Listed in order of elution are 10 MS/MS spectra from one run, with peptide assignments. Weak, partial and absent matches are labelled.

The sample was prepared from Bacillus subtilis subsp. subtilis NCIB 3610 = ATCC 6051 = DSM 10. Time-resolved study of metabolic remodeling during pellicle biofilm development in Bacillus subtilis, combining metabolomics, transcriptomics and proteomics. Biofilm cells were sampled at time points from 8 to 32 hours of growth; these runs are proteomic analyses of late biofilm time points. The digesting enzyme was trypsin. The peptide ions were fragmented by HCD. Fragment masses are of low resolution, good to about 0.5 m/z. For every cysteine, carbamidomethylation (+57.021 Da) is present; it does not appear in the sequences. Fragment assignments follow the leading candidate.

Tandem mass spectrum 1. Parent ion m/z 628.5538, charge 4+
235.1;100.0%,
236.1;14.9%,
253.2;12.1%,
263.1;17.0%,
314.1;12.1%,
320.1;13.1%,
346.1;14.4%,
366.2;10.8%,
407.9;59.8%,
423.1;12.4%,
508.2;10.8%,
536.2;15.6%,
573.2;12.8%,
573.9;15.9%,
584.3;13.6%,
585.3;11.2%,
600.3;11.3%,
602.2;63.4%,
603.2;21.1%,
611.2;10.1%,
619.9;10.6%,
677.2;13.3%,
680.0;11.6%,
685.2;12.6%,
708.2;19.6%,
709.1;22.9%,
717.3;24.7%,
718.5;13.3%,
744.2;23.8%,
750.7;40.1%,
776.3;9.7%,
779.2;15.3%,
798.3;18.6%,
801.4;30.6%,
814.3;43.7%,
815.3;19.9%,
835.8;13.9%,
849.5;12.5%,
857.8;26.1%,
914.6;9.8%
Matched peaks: 346.1 y4 | 602.2 y7 +GAQ | 717.3 y8 +N[Deamidated] | 814.3 y9 +P | 407.9 y9^2 | 573.2 y12^2 +HGH | 708.2 y16^2 | 857.8 y19^2 +INA | 750.7 y24^3 | 263.1 b2 +DF | 320.1 b3 +G | 685.2 b6 +IDH | 798.3 b7 +I | 849.5 b17^2 | 584.3 y7-H2O | 235.1 a2 | 680.0 y15^2 or b21^3 | 603.2 y7 13C | 815.3 y9 13C
Potential peptides:
#1 DFGIDHIINAGGGVHGHPN[Deamidated]GAQGGGR	highly likely, 95%
From protein: 2,3-diketo-5-methylthiopentyl-1-phosphate enolase (mtnW, O31666) | Protein positions: 342-367 | Protein's organism: Bacillus subtilis | Precursor neutral mass: 2510.186 Da

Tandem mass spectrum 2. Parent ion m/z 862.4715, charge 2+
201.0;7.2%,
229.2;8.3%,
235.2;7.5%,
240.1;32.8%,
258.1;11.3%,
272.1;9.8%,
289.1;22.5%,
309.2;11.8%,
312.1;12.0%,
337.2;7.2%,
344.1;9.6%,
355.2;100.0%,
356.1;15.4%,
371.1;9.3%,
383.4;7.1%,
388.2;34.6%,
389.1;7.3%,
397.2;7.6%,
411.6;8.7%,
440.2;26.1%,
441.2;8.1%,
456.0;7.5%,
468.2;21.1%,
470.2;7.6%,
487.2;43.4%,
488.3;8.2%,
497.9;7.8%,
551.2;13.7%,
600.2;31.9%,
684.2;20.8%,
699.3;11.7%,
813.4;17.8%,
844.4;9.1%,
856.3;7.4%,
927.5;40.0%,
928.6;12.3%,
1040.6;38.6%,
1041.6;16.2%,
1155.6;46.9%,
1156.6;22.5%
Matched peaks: 289.1 y2 +NR | 388.2 y3 +V | 487.2 y4 +V | 600.2 y5 +I | 699.3 y6 +V | 813.4 y7 +N | 927.5 y8 +N | 1040.6 y9 +L | 1155.6 y10 +D | 240.1 b3 +PAA | 355.2 b4 +D | 468.2 b5 +L | 684.2 b7 +TD | 272.1 y2-NH3 | 371.1 y3-NH3 | 470.2 y4-NH3 | 337.2 b4-H2O | 551.2 b6-H2O | 440.2 a5 | 356.1 b4 13C | 389.1 y3 13C | 488.3 y4 13C | 928.6 y8 13C | 1041.6 y9 13C | 1156.6 y10 13C
Potential peptides:
#1 PAADLTDLNNVIVVNR	almost certain, 99%
From protein: Cell shape-determining protein MreC (mreC, Q01466) | Protein positions: 263-278 | Protein's organism: Bacillus subtilis | Precursor neutral mass: 1722.928 Da

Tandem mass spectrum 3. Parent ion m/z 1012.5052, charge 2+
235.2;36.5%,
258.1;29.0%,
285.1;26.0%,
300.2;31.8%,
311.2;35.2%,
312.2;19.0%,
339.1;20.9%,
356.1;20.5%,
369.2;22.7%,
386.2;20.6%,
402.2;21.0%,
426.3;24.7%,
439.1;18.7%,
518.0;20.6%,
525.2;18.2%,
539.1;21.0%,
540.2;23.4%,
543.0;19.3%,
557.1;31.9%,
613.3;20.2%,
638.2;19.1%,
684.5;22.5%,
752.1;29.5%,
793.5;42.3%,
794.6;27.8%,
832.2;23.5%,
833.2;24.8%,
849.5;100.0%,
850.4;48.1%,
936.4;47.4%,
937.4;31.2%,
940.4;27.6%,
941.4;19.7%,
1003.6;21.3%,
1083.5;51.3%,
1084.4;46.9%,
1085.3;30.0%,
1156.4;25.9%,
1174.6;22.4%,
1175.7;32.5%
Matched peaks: 752.1 y6 | 849.5 y7 +P | 936.4 y8 +S | 1083.5 y9 +F | 684.5 y11^2 +HF | 258.1 b3 +GLS | 557.1 b6 +VEA | 793.5 b8 +VH | 940.4 b9 +F | 1174.6 b11 +FS | 832.2 y7-NH3 | 339.1 b4-H2O | 539.1 b6-H2O | 1156.4 b11-H2O | 638.2 b7-H2O or y5-NH3 | 794.6 b8 13C | 850.4 y7 13C | 937.4 y8 13C | 941.4 b9 13C
Potential peptides:
#1 GLSVEAVHFFSPPYTSER at M+1	highly likely, 90%
From protein: Probable tRNA sulfurtransferase (thiI, O34595) | Protein positions: 201-218 | Protein's organism: Bacillus subtilis | Precursor neutral mass: 2022.996 Da (M+1 peak)

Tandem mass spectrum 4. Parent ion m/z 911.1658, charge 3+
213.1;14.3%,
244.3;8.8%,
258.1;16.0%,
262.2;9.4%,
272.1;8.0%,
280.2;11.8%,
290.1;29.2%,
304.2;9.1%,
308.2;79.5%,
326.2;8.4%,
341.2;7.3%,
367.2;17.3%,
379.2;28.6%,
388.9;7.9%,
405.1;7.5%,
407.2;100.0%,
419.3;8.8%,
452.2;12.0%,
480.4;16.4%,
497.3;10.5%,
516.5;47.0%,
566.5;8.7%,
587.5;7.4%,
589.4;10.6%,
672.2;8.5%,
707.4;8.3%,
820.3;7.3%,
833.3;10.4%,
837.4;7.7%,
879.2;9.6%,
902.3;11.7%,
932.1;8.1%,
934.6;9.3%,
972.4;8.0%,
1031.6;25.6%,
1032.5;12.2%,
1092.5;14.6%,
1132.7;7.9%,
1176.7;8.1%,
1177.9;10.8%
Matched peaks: 587.5 y5 | 837.4 y7 +HI | 419.3 y7^2 | 934.6 y8 +P | 1031.6 y9 +P | 516.5 y9^2 | 1132.7 y10 +T | 367.2 b4 | 480.4 b5 +I | 707.4 b7 +IN | 1176.7 b12 | 341.2 y3-H2O | 1177.9 b23-H2O^2 | 452.2 a5 | 1032.5 y9 13C
Potential peptides:
#1 TGAHIINLGQGNPDLPTPPHIVEALR at M+1	highly likely, 90%
From protein: Transaminase BacF (bacF, P39643) | Protein positions: 30-55 | Protein's organism: Bacillus subtilis | Precursor neutral mass: 2730.476 Da (M+1 peak)

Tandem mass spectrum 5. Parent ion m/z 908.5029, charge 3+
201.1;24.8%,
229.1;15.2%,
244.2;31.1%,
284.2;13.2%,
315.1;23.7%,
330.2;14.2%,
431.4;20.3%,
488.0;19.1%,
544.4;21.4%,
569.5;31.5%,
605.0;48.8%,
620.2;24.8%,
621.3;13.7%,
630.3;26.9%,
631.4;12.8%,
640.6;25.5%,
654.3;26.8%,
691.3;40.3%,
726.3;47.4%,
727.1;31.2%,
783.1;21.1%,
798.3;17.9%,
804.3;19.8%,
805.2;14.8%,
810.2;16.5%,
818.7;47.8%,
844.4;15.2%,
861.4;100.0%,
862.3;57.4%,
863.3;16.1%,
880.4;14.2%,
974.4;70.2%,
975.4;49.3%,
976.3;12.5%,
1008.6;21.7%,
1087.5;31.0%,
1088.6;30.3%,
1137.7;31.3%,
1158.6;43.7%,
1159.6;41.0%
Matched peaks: 244.2 y2 +PK | 620.2 y5 +GRY | 691.3 y6 +A | 804.3 y7 +L | 861.4 y8 +G | 431.4 y8^2 | 974.4 y9 +I | 488.0 y9^2 | 1087.5 y10 +I | 544.4 y10^2 | 1158.6 y11 +A | 201.1 b2 +TV | 330.2 b3 +E | 630.3 b6 +GSR | 798.3 b8 +PA | 1008.6 b10 +PI | 1137.7 b11 +E | 569.5 b11^2 | 605.0 b12^2 +A | 640.6 b13^2 +A | 726.3 b15^2 +GD | 783.1 b16^2 +I | 818.7 b17^2 +A | 844.4 y8-NH3 | 631.4 b6 13C | 862.3 y8 13C | 975.4 y9 13C
Potential peptides:
#1 TVEGSRPAPIEAAGDIAIIGLAGRYPK at M+1	almost certain, 99%
From protein: Polyketide synthase PksL (pksL, Q05470) | Protein positions: 421-447 | Protein's organism: Bacillus subtilis | Precursor neutral mass: 2722.487 Da (M+1 peak)

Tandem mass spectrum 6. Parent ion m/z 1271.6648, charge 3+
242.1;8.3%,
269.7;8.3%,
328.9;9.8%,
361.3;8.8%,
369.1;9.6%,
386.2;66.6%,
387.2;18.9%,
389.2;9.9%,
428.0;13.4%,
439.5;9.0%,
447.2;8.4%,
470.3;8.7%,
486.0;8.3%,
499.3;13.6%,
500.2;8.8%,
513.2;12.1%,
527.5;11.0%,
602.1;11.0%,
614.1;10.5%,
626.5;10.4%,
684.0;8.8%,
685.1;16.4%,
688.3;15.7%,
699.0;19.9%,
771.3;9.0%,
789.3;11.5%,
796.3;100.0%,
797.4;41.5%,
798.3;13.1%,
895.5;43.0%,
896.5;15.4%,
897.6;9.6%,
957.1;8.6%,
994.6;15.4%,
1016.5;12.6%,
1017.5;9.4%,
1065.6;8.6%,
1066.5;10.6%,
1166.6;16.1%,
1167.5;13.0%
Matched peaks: 386.2 y3 +PNR | 499.3 y4 +I | 796.3 y7 +PSL | 895.5 y8 +V | 994.6 y9 +V | 1065.6 y10 +A | 1166.6 y11 +T | 447.2 b4 | 688.3 b7 +AGL | 789.3 b8 +T | 369.1 y3-NH3 | 771.3 b8-H2O | 387.2 y3 13C | 797.4 y7 13C | 896.5 y8 13C | 1167.5 y11 13C
Potential peptides:
#1 AMEDAGLTGQVLSSRPTGVFVAAGNTDTAVVPSLIPNR at M+1	highly likely, 85%
From protein: Polyketide synthase PksR (pksR, O31784) | Protein positions: 1625-1662 | Protein's organism: Bacillus subtilis | Precursor neutral mass: 3811.973 Da (M+1 peak)

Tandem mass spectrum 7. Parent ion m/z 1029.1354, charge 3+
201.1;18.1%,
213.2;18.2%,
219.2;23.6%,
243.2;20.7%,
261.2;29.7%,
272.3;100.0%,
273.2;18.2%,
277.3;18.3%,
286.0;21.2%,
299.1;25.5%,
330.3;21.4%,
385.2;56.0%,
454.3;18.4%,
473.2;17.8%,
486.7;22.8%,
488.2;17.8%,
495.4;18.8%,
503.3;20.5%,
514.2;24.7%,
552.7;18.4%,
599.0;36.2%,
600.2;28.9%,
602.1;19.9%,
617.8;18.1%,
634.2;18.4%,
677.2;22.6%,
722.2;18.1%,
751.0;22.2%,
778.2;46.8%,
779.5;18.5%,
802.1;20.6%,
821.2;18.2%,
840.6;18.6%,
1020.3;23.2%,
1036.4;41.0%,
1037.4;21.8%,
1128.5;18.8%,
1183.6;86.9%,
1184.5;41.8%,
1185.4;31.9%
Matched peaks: 272.3 y2 +PR | 385.2 y3 +L | 514.2 y4 +E | 677.2 y5 +Y | 778.2 y6 +T | 454.3 y7^2 +E | 1036.4 y8 +E | 1183.6 y9 +F | 219.2 b2 +AF | 201.1 b2-H2O | 722.2 b7-NH3 | 1037.4 y8 13C | 1184.5 y9 13C
Potential peptides:
#1 AFFSNGDVEEGFQASDTVFEETYELPR at M+1	more likely than not, 80%
#2 AFFSN[Deamidated]GDVEEGFQASDTVFEETYELPR	less likely, 10%
Deamidation and a 13C precursor both add about 1 Da.
From protein: Probable xanthine dehydrogenase subunit D (pucD, O32144) | Protein positions: 150-176 | Protein's organism: Bacillus subtilis | Precursor neutral mass: 3084.384 Da (M+1 peak)

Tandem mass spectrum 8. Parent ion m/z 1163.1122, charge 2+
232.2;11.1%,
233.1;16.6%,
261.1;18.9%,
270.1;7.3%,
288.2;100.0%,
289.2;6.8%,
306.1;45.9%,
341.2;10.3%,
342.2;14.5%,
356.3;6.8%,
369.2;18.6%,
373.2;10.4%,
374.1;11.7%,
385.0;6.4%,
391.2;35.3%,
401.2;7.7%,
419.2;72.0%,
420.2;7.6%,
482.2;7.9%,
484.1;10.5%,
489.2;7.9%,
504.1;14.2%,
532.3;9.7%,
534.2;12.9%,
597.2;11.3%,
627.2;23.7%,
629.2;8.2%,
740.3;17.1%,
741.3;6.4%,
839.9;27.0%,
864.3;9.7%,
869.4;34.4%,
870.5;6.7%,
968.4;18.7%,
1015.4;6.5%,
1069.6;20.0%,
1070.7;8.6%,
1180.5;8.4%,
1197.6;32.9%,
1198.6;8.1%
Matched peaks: 232.2 y2 +GR | 627.2 y7 | 740.3 y8 +I | 869.4 y9 +E | 968.4 y10 +V | 1069.6 y11 +T | 1197.6 y12 +Q | 839.9 y17^2 | 306.1 b3 +GTF | 419.2 b4 +I | 532.3 b5 +I | 1015.4 b10 | 1180.5 y12-NH3 | 288.2 b3-H2O | 401.2 b4-H2O | 629.2 b6-H2O | 391.2 a4 | 420.2 b4 13C | 741.3 y8 13C | 870.5 y9 13C | 1070.7 y11 13C | 1198.6 y12 13C
Potential peptides:
#1 GTFIIDPDGVIQTVEIN[Ammonia-loss]AGGIGR	more likely than not, 65%
Precursor neutral mass: 2324.210 Da

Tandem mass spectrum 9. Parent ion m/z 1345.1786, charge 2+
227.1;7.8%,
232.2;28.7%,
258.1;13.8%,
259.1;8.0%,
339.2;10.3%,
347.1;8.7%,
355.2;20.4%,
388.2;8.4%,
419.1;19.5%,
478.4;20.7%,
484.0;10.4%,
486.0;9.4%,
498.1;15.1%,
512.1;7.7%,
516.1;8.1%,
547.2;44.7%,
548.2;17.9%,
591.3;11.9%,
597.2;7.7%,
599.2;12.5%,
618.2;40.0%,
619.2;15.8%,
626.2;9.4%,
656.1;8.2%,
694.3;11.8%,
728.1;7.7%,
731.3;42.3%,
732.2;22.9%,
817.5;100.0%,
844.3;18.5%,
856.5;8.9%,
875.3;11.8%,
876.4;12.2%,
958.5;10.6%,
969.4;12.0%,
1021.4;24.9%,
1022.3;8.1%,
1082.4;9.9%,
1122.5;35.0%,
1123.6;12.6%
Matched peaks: 232.2 y2 +GR | 347.1 y3 +D | 478.4 y4 +M | 591.3 y5 +I | 817.5 y7 +PE | 1021.4 y9 +GF | 1122.5 y10 +T | 227.1 b2 +LL | 355.2 b3 +Q | 484.0 b4 +E | 599.2 b5 +N[Deamidated] | 656.1 b6 +G | 969.4 b9 +VDV | 1082.4 b10 +I | 1022.3 y9 13C | 1123.6 y10 13C
Potential peptides:
#1 LLQEN[Deamidated]GVDVIGISEVTGFPEIMDGR	almost certain, 98%
From protein: Bifunctional purine biosynthesis protein PurH (purH, P12048) | Protein positions: 39-63 | Protein's organism: Bacillus subtilis | Precursor neutral mass: 2688.343 Da

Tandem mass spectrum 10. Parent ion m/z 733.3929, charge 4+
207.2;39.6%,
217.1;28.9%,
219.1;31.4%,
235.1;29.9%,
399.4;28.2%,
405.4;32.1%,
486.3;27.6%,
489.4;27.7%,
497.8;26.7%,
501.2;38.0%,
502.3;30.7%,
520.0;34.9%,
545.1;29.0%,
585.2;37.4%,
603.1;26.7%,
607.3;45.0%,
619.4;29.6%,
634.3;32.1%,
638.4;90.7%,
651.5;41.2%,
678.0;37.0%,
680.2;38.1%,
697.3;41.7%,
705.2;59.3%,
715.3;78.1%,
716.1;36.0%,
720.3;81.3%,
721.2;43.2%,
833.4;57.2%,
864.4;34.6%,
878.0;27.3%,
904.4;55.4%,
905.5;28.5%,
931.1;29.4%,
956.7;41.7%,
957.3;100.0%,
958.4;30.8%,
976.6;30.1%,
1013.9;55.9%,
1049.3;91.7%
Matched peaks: 520.0 y4 | 607.3 y5 +S | 720.3 y6 +L | 833.4 y7 +I | 904.4 y8 +A | 864.4 b14^2 | 619.4 b15^3 +E | 957.3 b16^2 +G | 638.4 b16^3 | 1013.9 b17^2 +L | 1049.3 b18^2 +A | 721.2 y6 13C | 905.5 y8 13C
Potential peptides:
#1 VIKTEEERFHETLNEGLAILSEMIK at M+1	more likely than not, 80%
#2 VIKTEEERFHETLN[Deamidated]EGLAILSEMIK	less likely, 10%
Deamidation and a 13C precursor both add about 1 Da.
From protein: Alanine--tRNA ligase (alaS, O34526) | Protein positions: 353-377 | Protein's organism: Bacillus subtilis | Precursor neutral mass: 2929.542 Da (M+1 peak)